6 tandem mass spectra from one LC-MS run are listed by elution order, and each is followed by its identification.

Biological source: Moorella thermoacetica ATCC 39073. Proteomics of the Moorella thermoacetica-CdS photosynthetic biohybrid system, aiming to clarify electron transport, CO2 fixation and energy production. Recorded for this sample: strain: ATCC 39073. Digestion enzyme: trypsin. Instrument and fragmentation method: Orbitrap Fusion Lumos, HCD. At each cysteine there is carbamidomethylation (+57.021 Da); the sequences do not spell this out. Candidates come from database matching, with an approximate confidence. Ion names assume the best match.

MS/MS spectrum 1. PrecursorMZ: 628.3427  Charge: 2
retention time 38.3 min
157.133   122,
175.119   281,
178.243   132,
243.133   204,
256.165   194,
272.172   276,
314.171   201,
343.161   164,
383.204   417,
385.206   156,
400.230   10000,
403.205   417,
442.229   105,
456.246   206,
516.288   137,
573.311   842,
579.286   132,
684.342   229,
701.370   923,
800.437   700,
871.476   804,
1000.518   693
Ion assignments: y1 +R = 175.119, y4 +GNG = 403.205, y5 +I = 516.288, y6 +G = 573.311, y7 +Q = 701.370, y8 +V = 800.437, y9 +A = 871.476, y10 +E = 1000.518, b3 +AAI = 256.165, b4 +E = 385.206, b5 +A = 456.246, y7-17 = 684.342, internal AIE = 314.171
Possible identities:
1. AAIEAVQGIGNGR (confidence 0.99)
Species: Moorella thermoacetica
Measured neutral mass: 1254.671 Da
Peptide ends: one end was not made by the enzyme

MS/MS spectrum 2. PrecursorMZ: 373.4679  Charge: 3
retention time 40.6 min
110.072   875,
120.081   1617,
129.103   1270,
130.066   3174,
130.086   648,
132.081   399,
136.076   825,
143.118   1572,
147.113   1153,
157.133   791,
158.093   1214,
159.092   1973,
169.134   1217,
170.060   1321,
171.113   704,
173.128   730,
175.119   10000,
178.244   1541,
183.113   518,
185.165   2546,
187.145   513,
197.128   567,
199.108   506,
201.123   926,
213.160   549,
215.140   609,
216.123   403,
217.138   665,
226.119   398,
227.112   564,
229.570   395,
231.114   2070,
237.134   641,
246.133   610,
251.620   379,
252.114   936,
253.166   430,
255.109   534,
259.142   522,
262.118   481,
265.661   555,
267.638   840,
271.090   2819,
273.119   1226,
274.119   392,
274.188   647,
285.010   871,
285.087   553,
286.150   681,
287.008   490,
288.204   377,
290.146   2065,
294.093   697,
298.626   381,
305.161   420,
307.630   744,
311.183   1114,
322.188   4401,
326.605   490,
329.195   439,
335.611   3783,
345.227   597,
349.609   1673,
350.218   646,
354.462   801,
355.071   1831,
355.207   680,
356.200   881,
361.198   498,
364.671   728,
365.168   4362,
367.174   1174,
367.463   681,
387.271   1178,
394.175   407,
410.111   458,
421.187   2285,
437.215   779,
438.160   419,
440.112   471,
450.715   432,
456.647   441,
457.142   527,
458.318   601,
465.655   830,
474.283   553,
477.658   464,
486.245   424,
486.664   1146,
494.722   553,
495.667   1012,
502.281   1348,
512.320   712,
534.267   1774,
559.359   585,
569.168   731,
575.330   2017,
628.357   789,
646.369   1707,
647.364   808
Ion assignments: y1 +R = 175.119, y2 +D = 290.146, y3 +M = 421.187, y7^2+ = 495.667, y8^3+ +A = 354.462, b5 = 569.168, y1-17 = 158.093, y2-17 = 273.119, y7-18^2+ = 486.664, prec-18^3+ = 367.463, imm W = 159.092
Possible identities:
1. GASWEEMDR with a calcium ion in place of two protons (+37.947 Da) (unlocalised) (confidence 0.90)
Measured neutral mass: 1117.382 Da

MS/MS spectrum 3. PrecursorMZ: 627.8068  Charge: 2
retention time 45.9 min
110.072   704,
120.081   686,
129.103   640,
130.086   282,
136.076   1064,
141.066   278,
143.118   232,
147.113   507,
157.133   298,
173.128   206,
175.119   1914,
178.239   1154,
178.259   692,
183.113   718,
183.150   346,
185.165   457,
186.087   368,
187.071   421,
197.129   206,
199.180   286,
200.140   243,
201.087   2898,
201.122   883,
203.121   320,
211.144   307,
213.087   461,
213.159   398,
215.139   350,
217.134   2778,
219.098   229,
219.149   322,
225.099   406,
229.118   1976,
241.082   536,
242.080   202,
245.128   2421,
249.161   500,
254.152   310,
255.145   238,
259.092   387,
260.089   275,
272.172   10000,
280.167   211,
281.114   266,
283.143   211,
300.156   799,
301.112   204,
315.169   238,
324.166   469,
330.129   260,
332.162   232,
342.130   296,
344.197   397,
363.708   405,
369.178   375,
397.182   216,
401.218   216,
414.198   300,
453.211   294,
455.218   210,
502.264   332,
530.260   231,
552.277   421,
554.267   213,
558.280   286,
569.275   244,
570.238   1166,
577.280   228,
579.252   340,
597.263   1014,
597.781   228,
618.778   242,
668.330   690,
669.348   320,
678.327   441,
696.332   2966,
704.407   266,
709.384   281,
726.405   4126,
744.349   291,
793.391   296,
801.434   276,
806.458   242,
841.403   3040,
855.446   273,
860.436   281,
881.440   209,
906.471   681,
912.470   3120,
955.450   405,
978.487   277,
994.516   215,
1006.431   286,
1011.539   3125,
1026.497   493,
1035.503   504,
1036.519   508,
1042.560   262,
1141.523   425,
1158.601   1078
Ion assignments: y1 +R = 175.119, y2 +P = 272.172, y5^2+ +EID = 315.169, y6 +D = 744.349, y7 +P = 841.403, y8 +N = 955.450, y9 +A = 1026.497, y10 +D = 1141.523, b2 +LD = 229.118, b3 +A = 300.156, b4 +N = 414.198, y2-17 = 255.145, a2 = 201.122, internal ANP = 283.143, internal DAN = 301.112, internal PDE = 342.130, internal PDEI = 455.218, internal PDEID = 570.238
Possible identities:
1. LDANPDEIDPR (confidence 0.90)
Measured neutral mass: 1253.599 Da
Peptide ends: one end was not made by the enzyme

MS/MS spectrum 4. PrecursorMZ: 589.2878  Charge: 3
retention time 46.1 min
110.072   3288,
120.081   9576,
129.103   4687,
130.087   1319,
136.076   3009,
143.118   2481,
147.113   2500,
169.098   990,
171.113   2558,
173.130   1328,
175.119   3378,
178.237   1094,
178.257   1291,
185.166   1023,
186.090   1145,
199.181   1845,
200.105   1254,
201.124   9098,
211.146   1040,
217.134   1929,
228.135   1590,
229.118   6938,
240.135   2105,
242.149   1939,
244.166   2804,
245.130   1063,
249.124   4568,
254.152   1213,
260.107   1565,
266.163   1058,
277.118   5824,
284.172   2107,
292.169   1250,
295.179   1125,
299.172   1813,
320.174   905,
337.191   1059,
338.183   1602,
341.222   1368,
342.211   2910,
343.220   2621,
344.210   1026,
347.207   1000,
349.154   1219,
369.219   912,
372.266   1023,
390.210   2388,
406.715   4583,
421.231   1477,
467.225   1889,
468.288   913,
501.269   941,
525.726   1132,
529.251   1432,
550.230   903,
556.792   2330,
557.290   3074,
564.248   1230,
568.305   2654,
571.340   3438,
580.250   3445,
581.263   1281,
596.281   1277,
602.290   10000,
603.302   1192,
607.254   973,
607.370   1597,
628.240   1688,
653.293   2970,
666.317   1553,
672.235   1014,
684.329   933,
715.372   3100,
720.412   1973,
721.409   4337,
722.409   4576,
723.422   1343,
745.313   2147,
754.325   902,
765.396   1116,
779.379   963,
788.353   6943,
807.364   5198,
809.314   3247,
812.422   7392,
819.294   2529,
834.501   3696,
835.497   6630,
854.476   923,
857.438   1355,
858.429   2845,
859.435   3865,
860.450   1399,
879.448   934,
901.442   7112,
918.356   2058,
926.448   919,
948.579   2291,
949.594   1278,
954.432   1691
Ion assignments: y1 +K = 147.113, y2 +H = 284.172, y3 +H = 421.231, y4 +F = 568.305, y5 +F = 715.372, y6 +P = 812.422, y6^2+ = 406.715, y9^2+ +PGF = 557.290, b2 +SL = 201.124, b3 +H = 338.183, b4 +E = 467.225, b6 +EG = 653.293, b8 +PG = 807.364, b9 +F = 954.432, y1-18 = 129.103, y1-17 = 130.087, y2-18 = 266.163, b3-18 = 320.174, a2 = 173.130, internal PFFHH = 666.317, imm H = 110.072, imm F = 120.081
Possible identities:
1. SLHEEGPGFPFFHHK (confidence 0.99)
Measured neutral mass: 1764.842 Da
Peptide ends: one end was not made by the enzyme

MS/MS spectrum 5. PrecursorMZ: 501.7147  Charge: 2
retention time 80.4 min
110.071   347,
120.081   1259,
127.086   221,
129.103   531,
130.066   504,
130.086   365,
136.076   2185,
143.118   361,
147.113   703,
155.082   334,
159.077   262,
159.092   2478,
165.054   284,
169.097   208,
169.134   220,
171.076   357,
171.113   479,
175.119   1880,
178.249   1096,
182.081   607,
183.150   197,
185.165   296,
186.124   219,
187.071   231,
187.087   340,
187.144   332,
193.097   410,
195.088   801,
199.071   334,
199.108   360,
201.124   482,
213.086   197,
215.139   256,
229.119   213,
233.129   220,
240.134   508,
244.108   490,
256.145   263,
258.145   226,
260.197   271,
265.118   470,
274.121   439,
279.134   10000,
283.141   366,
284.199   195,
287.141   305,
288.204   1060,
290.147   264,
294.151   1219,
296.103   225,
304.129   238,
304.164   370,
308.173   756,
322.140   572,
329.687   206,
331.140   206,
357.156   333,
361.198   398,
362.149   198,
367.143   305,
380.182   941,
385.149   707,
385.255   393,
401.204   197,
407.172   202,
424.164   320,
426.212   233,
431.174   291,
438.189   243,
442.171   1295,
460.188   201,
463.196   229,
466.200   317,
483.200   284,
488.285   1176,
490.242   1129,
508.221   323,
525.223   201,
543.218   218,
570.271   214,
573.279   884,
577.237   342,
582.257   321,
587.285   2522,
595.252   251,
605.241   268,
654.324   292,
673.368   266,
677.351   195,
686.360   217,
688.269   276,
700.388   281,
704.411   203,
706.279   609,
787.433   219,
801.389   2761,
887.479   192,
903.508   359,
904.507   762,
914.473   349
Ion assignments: y1 +Y = 182.081, y2 +P = 279.134, y3 +T = 380.182, b4 = 460.188, y5-18 = 582.257, b2-18 = 199.071, b3-18 = 385.149, b4-18 = 442.171, b5-18 = 605.241, b6-18 = 706.279, internal GYT-18 = 304.129, internal GYT = 322.140, internal SWG = 331.140, internal WGY = 407.172, internal WGYT = 508.221, imm Y = 136.076, imm W = 159.092
Possible identities:
1. ESWGYTPY (confidence 0.95)
Measured neutral mass: 1001.415 Da
Peptide ends: one end was not made by the enzyme

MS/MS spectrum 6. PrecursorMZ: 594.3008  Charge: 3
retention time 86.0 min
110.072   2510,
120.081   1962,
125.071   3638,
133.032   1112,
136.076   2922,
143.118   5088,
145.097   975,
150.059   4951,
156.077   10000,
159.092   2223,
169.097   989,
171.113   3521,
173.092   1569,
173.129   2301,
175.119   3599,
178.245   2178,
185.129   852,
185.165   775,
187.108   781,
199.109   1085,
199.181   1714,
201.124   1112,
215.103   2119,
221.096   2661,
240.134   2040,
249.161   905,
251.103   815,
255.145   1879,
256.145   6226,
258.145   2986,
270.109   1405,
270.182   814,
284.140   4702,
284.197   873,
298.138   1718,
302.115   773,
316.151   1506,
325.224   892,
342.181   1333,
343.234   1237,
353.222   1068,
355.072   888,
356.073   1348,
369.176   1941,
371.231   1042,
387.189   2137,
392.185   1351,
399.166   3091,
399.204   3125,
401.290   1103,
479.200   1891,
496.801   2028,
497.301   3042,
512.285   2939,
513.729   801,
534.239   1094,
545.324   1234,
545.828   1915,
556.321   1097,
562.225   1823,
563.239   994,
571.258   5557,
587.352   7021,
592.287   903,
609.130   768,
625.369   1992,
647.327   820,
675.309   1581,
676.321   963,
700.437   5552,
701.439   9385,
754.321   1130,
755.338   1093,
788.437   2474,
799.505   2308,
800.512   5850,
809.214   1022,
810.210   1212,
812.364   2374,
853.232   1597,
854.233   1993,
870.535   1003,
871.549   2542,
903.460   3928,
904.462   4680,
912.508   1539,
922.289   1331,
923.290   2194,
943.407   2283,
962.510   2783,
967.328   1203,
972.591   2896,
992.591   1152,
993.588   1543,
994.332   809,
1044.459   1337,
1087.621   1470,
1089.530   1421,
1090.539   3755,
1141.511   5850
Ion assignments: y1 +H = 156.077, y4 +HEG = 479.200, y5 +L = 592.287, y7 +GY = 812.364, y8 +M = 943.407, y9 +T = 1044.459, y10 +P = 1141.511, y10^2+ = 571.258, b2 +GL = 171.113, b3 +S = 258.145, b4 +I = 371.231, y6-18^2+ = 369.176, y9-18^2+ = 513.729, b3-18 = 240.134, b4-18 = 353.222, a2 = 143.118, a4 = 343.234, internal GLV = 270.182, internal IGL = 284.197, imm H = 110.072, imm Y = 136.076
Possible identities:
1. GLSIGLVPTMGYLHEGH (confidence 0.90)
Measured neutral mass: 1779.881 Da
Peptide ends: one end was not made by the enzyme